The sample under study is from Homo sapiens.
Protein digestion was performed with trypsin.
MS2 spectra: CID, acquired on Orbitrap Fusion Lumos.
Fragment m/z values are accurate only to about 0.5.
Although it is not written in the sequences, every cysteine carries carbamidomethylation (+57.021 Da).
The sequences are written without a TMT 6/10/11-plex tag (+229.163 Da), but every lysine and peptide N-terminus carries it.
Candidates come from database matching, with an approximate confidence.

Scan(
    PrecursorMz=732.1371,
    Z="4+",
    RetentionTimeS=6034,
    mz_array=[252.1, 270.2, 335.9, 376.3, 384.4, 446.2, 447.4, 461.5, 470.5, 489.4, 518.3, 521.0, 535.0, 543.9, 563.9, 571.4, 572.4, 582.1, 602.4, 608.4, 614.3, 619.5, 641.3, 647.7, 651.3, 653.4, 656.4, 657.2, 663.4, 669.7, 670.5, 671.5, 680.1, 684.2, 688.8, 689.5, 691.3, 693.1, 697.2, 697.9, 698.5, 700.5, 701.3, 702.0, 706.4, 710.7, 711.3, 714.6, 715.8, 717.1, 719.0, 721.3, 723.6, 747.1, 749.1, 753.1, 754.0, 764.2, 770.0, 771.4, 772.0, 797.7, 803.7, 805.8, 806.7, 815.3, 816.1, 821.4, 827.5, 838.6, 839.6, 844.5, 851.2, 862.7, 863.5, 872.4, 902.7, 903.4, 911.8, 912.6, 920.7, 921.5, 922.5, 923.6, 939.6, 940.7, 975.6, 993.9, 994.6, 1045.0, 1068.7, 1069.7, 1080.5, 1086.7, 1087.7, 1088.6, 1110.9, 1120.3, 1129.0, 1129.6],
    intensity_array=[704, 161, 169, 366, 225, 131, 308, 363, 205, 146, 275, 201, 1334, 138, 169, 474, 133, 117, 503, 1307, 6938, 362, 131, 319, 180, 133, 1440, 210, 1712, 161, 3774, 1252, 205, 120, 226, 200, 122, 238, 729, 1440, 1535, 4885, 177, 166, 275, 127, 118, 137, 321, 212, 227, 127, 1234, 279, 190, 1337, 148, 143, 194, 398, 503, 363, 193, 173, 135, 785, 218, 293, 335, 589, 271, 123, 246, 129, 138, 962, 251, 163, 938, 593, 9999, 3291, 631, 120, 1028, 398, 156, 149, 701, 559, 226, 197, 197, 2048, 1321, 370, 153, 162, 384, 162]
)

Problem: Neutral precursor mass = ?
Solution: Neutral mass = 4 × (m/z − 1.00728) = 2924.519 Da.

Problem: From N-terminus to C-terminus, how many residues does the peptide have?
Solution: Residue count: 23.

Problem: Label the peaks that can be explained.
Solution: y15(2+) at 920.7; y15(3+) at 614.3; b4 at 670.5; b8 at 1086.7; y16(3+) at 663.4; y11(2+) at 697.9; y19(3+) at 753.1; b8 M+1 at 1087.7; y15-18(3+) or y15-17(3+) at 608.4; b4 M+1 at 671.5; b7 at 939.6; y14(2+) at 872.4; y15-18(2+) or a7 at 911.8; b6 at 838.6; b3 at 571.4; b7 M+1 at 940.7; y1 at 376.3; y4 at 619.5; y2 at 447.4; y5 at 706.4; y3 at 518.3; b6 M+1 at 839.6; b11(2+) at 693.1; b8-18 at 1068.7; b3 M+1 at 572.4

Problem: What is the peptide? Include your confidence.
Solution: NLNVPATFPNSFPSHTEHSTAAK (99%)

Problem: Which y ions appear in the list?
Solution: y1, y2, y3, y4, y5, y11, y14, y15, y16 and y19.